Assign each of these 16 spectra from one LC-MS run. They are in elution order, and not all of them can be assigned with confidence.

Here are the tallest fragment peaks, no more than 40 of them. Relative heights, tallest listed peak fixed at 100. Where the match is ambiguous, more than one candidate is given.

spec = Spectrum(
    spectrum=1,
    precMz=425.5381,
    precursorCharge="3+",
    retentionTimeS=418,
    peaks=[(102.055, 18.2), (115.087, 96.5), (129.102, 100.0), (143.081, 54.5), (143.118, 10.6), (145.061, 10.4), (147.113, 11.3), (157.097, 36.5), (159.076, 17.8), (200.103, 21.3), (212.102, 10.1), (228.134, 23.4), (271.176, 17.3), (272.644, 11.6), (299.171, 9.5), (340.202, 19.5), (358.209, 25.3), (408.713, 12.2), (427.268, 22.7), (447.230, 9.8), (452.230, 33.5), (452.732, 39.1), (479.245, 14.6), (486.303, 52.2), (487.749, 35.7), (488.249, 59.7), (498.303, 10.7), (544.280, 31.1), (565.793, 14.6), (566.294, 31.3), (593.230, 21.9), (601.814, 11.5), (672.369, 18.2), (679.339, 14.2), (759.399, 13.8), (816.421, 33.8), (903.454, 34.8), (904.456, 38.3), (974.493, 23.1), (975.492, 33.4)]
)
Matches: {"KDGATEEPNGTR": "about even, 60%", "another sequence or form": "about even, 40%"}
Peaks accounted for: 544.280 y5, 102.055 imm(E), 272.644 y5++, 447.230 y4
Apparently also in the isolation window: AAGVASGSGEPNKK/3 at m/z 424.89, with 143.081 b2, 147.113 y1, 200.103 b3, 299.171 b4, 486.303 y4, 672.369 y6, 759.399 y7, 816.421 y8, 903.454 y9, 974.493 y10

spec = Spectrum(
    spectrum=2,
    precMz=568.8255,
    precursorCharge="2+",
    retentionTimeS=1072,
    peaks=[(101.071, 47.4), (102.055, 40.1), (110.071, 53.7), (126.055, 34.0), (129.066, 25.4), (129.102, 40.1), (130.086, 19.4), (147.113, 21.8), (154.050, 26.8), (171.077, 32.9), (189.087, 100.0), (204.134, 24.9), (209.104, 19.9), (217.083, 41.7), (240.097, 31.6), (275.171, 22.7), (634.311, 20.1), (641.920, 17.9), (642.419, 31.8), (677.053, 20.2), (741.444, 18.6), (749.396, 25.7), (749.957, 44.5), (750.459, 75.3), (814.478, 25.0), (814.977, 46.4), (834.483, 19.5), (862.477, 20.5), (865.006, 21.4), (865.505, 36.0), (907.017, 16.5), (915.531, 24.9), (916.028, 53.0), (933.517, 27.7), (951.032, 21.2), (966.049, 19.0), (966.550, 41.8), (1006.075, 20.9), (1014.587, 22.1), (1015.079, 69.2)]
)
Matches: {"ARLSYASIAGK": "highly likely, 90%"}
Peaks accounted for: 129.102 y1-H2O, 933.517 b9, 749.396 b7, 204.134 y2, 275.171 y3, 147.113 y1, 862.477 b8, 834.483 a8, 130.086 y1-NH3

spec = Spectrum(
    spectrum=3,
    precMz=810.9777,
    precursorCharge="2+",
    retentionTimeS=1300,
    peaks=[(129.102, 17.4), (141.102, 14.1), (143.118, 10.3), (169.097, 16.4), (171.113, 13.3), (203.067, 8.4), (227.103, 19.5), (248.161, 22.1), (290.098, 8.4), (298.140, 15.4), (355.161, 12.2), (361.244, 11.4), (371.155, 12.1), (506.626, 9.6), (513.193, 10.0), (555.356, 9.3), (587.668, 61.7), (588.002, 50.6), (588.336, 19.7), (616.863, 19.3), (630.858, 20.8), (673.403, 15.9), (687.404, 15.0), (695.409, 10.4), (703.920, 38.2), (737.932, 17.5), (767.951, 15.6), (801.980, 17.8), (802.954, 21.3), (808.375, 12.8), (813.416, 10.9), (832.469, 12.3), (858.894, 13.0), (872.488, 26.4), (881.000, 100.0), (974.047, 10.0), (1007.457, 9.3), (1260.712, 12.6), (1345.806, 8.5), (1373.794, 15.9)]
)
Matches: {"FGPRPIKSTYLITK": "about even, 60%", "another sequence or form": "about even, 40%"}
Peaks accounted for: 248.161 y2, 630.858 b11++, 801.980 precursor-H2O++, 737.932 b13++, 129.102 y1-H2O, 1373.794 b12, 687.404 b12++, 1260.712 b11, 361.244 y3, 1345.806 a12

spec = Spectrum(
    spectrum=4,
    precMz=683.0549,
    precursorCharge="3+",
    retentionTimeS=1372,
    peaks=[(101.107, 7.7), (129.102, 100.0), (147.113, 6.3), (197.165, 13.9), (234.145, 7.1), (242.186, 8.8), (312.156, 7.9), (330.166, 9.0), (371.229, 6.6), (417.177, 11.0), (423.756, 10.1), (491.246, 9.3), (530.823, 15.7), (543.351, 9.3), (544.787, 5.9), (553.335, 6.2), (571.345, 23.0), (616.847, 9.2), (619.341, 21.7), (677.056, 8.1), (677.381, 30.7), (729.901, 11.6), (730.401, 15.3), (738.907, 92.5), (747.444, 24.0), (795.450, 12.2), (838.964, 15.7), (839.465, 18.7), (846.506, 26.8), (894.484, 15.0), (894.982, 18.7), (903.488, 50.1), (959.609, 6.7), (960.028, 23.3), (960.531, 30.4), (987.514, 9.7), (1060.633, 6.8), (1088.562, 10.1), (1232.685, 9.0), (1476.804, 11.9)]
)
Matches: {"KIESLPFGDTIVKKEQSK": "almost certain, 99%"}
Peaks accounted for: 129.102 y1-H2O, 738.907 y13++, 903.488 y16++, 677.381 precursor-NH3+++, 960.531 y17++ isotope, 846.506 y7, 960.028 y17++, 571.345 b5, 619.341 y5, 839.465 y15++ isotope, 894.982 y16-H2O++ isotope, 530.823 y9++, 838.964 y15++, 730.401 y13-H2O++ isotope, 894.484 y16-H2O++, 795.450 y14++, 1476.804 y13, 729.901 y13-H2O++, 417.177 internal PFGD, 423.756 y7++, 1088.562 b10, 987.514 b9, 543.351 a5, 491.246 y4, 616.847 y11++, 330.166 internal IES, 1232.685 y11, 242.186 b2, 312.156 internal IES-H2O, 101.107 a1, 234.145 y2, 1060.633 y9, 371.229 b3, 147.113 y1, 553.335 b5-H2O, 544.787 b10++

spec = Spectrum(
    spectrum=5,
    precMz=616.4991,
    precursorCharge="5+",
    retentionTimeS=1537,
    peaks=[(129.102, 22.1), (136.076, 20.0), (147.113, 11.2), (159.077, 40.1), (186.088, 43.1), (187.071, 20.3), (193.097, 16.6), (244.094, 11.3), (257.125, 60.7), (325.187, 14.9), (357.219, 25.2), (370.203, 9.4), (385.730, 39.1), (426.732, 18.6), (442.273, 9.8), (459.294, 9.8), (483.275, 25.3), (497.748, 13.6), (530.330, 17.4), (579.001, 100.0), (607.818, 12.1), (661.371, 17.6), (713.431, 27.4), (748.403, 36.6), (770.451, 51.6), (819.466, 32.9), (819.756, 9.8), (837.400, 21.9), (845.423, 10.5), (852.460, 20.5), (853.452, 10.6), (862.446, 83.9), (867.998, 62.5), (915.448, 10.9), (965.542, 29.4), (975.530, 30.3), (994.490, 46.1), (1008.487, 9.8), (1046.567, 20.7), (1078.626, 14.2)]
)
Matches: {"DAGYDTAAIGKWGVGGGGQSHVPMTAGPHQR": "about even, 60%", "another sequence or form": "about even, 40%"}
Peaks accounted for: 994.490 y9, 159.077 a2, 837.400 y17++, 187.071 b2, 136.076 imm(Y), 497.748 y9++, 244.094 b3, 915.448 y19++, 1008.487 y20++
Apparently also in the isolation window: ANALNSMAAQIK/2 at m/z 616.33, with 147.113 y1, 186.088 b2, 257.125 b3, 459.294 y4, 530.330 y5, 661.371 y6, 748.403 y7, 862.446 y8, 975.530 y9, 1046.567 y10

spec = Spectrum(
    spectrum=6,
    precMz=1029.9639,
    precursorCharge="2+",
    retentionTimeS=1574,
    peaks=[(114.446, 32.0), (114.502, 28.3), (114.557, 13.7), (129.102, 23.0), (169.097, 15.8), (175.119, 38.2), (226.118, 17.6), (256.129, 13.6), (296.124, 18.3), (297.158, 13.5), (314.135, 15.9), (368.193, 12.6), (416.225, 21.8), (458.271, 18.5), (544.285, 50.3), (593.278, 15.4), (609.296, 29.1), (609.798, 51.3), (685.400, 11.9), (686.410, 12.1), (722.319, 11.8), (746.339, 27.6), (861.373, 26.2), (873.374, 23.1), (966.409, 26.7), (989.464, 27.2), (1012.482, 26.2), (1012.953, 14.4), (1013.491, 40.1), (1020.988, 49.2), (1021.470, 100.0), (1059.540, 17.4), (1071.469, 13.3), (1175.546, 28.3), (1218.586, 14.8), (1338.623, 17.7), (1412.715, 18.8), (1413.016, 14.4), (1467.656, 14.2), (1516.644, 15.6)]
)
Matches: {"KWYDEYWKNSDQPGSR": "highly likely, 90%"}
Peaks accounted for: 1021.470 precursor-NH3++, 544.285 y5, 175.119 y1, 746.339 y7, 416.225 y4, 593.278 b4, 1071.469 b7, 722.319 b5

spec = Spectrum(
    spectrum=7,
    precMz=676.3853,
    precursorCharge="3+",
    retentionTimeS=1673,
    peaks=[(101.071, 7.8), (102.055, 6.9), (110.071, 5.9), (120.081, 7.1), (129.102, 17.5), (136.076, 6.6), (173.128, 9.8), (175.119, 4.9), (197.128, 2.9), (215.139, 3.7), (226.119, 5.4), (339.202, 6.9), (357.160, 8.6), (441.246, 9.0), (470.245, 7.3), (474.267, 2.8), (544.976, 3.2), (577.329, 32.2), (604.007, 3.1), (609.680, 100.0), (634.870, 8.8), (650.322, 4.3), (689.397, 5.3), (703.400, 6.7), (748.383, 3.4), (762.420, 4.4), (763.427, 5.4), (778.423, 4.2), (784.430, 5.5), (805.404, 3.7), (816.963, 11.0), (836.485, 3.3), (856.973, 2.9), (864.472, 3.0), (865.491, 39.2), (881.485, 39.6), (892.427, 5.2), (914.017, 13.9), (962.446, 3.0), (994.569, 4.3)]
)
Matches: {"SLPPGGLHPLTIVRDEAVR": "highly likely, 90%"}
Peaks accounted for: 609.680 y17+++, 865.491 y16++, 577.329 y16+++, 914.017 y17++, 816.963 y15++, 173.128 a2, 634.870 y11++, 102.055 imm(E), 703.400 y12++, 110.071 imm(H), 175.119 y1, 856.973 y16-NH3++, 474.267 y4

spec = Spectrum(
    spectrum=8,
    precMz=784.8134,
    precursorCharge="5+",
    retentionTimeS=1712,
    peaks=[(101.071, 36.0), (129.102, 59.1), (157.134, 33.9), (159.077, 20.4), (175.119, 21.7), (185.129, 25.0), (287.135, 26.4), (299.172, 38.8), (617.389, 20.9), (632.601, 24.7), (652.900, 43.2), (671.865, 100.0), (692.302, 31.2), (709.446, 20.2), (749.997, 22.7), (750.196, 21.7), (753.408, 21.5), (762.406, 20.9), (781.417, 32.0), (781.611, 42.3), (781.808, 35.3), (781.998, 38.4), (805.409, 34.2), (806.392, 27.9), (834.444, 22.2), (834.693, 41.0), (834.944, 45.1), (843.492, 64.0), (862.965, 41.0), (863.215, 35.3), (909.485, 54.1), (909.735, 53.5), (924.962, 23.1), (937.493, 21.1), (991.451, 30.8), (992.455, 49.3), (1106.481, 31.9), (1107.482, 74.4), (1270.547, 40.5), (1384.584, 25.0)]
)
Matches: {"SAQWITAKEYTDIKYETTDNGSIAKITINRPHVR": "about even, 60%", "another sequence or form": "about even, 40%"}
Peaks accounted for: 652.900 y11++, 101.071 imm(Q), 287.135 b3, 175.119 y1, 762.406 y20+++, 159.077 b2, 709.446 y12++
Apparently also in the isolation window: ALNYDGEIEQMER/2 at m/z 784.36, with 185.129 b2, 299.172 b3, 692.302 y5, 991.451 y8, 1106.481 y9

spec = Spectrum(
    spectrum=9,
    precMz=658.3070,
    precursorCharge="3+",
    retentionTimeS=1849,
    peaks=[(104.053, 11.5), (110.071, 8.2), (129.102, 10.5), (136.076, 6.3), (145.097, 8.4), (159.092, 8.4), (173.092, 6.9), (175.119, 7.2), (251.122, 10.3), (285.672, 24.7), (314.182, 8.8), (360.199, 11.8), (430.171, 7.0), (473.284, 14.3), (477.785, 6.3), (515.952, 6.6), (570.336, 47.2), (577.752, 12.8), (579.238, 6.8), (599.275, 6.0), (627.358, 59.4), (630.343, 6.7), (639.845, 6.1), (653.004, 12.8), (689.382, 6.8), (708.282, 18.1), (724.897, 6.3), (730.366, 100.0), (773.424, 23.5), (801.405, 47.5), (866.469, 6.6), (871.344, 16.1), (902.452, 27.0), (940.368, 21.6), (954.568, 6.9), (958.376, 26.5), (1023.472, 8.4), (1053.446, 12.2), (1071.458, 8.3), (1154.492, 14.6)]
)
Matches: {"MFYHEYSLTACGPLNAR": "almost certain, 99%"}
Peaks accounted for: 730.366 y7, 627.358 y6, 801.405 y8, 570.336 y5, 902.452 y9, 958.376 b7, 285.672 y5++, 940.368 b7-H2O, 708.282 b5, 871.344 b6, 1154.492 b9-H2O, 473.284 y4, 577.752 b9-H2O++, 1053.446 b8-H2O, 360.199 y3, 104.053 imm(M), 251.122 a2, 314.182 y6++, 145.097 internal TA-CO, 1071.458 b8, 110.071 imm(H), 175.119 y1, 430.171 internal YHE, 173.092 internal TA, 579.238 b4, 136.076 imm(Y)

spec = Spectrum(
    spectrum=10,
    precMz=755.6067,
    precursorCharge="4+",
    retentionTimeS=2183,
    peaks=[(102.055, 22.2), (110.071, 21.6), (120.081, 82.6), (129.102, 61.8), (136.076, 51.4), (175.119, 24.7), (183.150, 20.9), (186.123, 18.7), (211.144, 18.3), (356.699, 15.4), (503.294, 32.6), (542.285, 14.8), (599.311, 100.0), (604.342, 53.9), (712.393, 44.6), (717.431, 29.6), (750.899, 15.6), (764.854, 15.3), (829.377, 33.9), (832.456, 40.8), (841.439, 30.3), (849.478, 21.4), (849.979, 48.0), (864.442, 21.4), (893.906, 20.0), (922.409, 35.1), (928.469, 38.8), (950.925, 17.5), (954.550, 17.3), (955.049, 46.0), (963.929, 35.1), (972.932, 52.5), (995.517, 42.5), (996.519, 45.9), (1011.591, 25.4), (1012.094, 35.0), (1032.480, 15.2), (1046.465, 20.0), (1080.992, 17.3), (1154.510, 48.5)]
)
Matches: {"GEMTARDRMGYLFEEGTFSEIGMHVR": "highly likely, 90%"}
Peaks accounted for: 599.311 y5, 120.081 imm(F), 972.932 b17++, 136.076 imm(Y), 1154.510 b20++, 712.393 y6, 928.469 y8, 922.409 b16++, 963.929 b17-H2O++, 829.377 b14++, 841.439 y7, 175.119 y1, 102.055 imm(E), 110.071 imm(H), 893.906 b15++, 1046.465 b18++, 1080.992 b19-H2O++, 356.699 y6++, 764.854 b13++, 542.285 y4

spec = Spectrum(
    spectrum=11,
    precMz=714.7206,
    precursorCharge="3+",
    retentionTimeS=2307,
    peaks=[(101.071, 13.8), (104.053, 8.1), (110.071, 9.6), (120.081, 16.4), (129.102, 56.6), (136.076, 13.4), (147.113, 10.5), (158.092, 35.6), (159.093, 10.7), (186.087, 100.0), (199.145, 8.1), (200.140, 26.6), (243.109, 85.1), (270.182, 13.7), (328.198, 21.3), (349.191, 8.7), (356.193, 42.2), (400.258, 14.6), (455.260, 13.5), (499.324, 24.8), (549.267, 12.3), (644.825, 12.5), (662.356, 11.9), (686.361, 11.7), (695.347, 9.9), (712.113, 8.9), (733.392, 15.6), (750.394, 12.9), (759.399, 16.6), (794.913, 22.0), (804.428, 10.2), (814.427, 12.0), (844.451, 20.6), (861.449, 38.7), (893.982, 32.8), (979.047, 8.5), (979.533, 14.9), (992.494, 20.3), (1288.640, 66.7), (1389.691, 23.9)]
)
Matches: {"NAGIVVAKTPAQMGAALAEAMK": "almost certain, 99%"}
Peaks accounted for: 186.087 b2, 243.109 b3, 1288.640 y13, 129.102 y1-H2O, 356.193 b4, 861.449 y9, 158.092 a2, 893.982 y18++, 200.140 internal AK, 1389.691 y14, 794.913 y16++, 328.198 a4, 844.451 y17++, 992.494 y10, 759.399 y15++, 733.392 y7, 400.258 internal VAKT, 101.071 imm(Q), 270.182 internal GIV, 455.260 b5, 750.394 y15-H2O++, 644.825 y13++, 549.267 y5, 662.356 y6, 147.113 y1, 804.428 y8, 695.347 y14++, 349.191 y3, 199.145 internal VV, 104.053 imm(M)

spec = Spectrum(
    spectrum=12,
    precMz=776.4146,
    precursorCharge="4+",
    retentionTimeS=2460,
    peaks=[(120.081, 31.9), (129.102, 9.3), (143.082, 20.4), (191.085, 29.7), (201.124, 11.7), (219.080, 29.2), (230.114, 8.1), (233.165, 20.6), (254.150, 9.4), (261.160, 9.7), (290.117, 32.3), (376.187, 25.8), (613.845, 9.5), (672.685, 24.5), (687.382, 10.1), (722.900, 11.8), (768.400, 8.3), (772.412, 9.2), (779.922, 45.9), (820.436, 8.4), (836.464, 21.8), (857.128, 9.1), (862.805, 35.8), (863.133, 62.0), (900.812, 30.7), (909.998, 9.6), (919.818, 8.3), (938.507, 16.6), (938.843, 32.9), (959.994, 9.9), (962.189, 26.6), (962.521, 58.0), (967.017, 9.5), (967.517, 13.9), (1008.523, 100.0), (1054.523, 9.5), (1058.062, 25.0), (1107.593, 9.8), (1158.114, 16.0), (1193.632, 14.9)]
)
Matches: {"SMALNPDRATLNFLNAFPEEIRLRGEK": "highly likely, 90%"}
Peaks accounted for: 863.133 y22+++ isotope, 962.521 y25+++ isotope, 779.922 y13++, 862.805 y22+++, 938.843 y24+++ isotope, 290.117 b3, 120.081 imm(F), 900.812 y23+++, 191.085 a2, 219.080 b2, 962.189 y25+++, 836.464 y14++, 938.507 y24+++, 967.517 y16++ isotope, 722.900 y12++, 687.382 y11++, 909.998 y15++, 967.017 y16++, 613.845 y10++, 129.102 y1-H2O

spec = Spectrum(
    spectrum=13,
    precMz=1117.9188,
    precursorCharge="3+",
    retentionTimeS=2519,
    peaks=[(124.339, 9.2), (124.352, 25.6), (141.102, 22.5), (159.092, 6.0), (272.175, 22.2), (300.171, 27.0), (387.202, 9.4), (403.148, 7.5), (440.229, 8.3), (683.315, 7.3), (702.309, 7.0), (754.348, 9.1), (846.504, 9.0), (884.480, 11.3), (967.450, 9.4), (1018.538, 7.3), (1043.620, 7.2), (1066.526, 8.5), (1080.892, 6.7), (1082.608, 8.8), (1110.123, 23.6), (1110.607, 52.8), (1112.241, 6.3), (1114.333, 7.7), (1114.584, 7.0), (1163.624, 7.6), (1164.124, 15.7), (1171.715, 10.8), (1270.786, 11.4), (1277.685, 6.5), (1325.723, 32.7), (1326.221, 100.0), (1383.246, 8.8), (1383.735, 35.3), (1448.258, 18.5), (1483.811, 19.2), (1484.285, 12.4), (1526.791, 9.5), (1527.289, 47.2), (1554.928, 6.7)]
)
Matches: {"LWSAEDPNLYTLVLTLKRDGKTEEMVSSR": "about even, 60%", "another sequence or form": "about even, 40%"}
Peaks accounted for: 1326.221 y23++ isotope, 1325.723 y23++, 300.171 b2, 272.175 a2, 1164.124 y20++ isotope, 1526.791 y27++, 387.202 b3, 1383.246 y24++, 1066.526 y9, 440.229 b4-H2O, 1163.624 y20++, 403.148 internal SAED, 702.309 b6, 1112.241 precursor-NH3+++, 159.092 imm(W)

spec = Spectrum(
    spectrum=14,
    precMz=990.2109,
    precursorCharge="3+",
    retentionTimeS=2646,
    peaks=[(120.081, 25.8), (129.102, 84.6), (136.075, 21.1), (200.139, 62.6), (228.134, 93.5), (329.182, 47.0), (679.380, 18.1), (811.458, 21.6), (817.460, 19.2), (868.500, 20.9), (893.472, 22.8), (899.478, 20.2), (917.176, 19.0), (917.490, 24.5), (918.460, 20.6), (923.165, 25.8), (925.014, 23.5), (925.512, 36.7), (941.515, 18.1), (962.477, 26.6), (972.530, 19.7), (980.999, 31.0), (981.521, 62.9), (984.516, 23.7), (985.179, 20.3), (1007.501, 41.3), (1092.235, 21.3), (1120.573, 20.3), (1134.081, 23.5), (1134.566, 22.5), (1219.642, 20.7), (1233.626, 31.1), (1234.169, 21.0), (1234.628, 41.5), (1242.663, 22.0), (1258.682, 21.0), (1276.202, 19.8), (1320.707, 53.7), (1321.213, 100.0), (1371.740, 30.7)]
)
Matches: {"NLTPEQLKGRLEELLNISSSNEKTAIA": "highly likely, 90%"}
Peaks accounted for: 1321.213 y24++ isotope, 228.134 b2, 981.521 b9, 200.139 a2, 1320.707 y24++, 329.182 b3, 1234.628 y12, 1007.501 y10, 925.512 b16++ isotope, 1233.626 b22++, 984.516 precursor-NH3+++, 925.014 b16++, 811.458 b14++, 1120.573 y11, 972.530 b17-H2O++

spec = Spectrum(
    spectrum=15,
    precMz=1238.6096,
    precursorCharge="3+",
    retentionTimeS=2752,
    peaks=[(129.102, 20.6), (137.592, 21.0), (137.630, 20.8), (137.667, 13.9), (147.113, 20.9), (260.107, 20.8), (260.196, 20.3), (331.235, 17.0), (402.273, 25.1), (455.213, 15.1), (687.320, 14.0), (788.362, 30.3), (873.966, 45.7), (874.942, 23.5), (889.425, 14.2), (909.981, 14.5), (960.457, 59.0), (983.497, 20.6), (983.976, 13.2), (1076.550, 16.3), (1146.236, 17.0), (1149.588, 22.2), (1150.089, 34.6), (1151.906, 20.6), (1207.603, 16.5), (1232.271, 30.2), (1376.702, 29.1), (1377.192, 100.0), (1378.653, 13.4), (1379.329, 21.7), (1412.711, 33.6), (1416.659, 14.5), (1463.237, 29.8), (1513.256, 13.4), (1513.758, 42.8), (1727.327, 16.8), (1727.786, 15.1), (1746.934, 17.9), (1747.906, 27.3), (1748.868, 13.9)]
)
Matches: {"MQQGNKTTAP(+15.99)EVDFGEFAPATYAEWREAAVAALK": "highly likely, 85%", "M(+15.99)QQGNKTTAPEVDFGEFAPATYAEWREAAVAALK": "less likely, 5%"}
Peaks accounted for (best match): 960.457 b9, 873.966 y16++, 1150.089 y21++ isotope, 788.362 b7, 402.273 y4, 1149.588 y21++, 147.113 y1, 260.107 b2, 129.102 y1-H2O, 260.196 y2, 1746.934 y16, 331.235 y3, 1727.786 b32++, 1416.659 b13, 889.425 b8, 687.320 b6

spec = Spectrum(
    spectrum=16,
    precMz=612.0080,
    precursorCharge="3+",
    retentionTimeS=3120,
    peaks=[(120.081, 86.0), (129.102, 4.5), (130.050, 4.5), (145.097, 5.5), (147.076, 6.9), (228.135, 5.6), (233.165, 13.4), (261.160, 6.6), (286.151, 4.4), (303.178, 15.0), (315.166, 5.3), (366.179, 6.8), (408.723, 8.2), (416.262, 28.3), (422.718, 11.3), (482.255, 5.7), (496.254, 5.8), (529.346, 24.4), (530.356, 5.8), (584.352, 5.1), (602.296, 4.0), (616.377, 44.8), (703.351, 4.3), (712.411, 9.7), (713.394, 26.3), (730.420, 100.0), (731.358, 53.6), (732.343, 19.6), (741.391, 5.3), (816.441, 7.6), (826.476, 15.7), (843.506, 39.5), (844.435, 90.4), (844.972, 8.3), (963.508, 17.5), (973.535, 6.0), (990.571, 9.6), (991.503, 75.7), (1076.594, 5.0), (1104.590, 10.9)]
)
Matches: {"TAARMAELFLNSLLRQ": "almost certain, 99%"}
Peaks accounted for: 730.420 y6, 844.435 b8, 120.081 imm(F), 991.503 b9, 731.358 b7, 616.377 y5, 843.506 y7, 416.262 y3, 713.394 y6-NH3, 529.346 y4, 963.508 a9, 826.476 y7-NH3, 303.178 y2, 233.165 internal LF-CO, 422.718 b8++, 1104.590 b10, 712.411 y6-H2O, 990.571 y8, 816.441 a8, 147.076 y1, 366.179 b7++, 261.160 internal LF, 496.254 b9++, 228.135 internal LN, 145.097 a2, 315.166 internal LNS, 1076.594 a10, 130.050 y1-NH3, 286.151 y2-NH3, 703.351 a7

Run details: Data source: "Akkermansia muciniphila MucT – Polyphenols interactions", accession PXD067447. Taxon: Akkermansia muciniphila ATCC BAA-835. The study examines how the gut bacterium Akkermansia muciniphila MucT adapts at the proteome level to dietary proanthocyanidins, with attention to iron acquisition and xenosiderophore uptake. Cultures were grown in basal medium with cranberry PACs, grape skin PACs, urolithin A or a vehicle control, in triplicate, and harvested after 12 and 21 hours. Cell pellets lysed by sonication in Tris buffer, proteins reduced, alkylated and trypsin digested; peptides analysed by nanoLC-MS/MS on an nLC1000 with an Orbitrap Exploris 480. Recorded for this sample: strain: MucT (ATCC BAA-835); material: cells; medium: basal medium; treatment: vehicle control; time: 21 h. Digestion of the proteins employed trypsin. For these measurements the instrument was Orbitrap Exploris 480 and fragmentation was done by HCD.